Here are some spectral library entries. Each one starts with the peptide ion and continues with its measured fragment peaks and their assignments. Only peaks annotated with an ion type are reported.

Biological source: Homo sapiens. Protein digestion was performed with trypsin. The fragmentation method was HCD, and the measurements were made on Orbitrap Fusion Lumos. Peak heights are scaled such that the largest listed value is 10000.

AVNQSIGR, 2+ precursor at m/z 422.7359
84.04   1018 "Imm-Q-NH3"
86.10   2075 "Imm-L/I"
87.06   995 "Imm-N"
101.07   667 "Imm-Q"
112.09   631 "Imm-R-NH3"
143.12   10000 "a2"
158.09   514 "y1-NH3"
171.11   3037 "b2"
175.12   1236 "y1"
215.11   950 "y2-NH3"
232.14   1569 "y2"
243.11   1002 "NQ internal"
345.23   959 "y3"
432.26   2981 "y4"
560.31   1260 "y5"
657.33   1317 "y6-NH3"
674.36   6826 "y6"
How sure: confident, 99%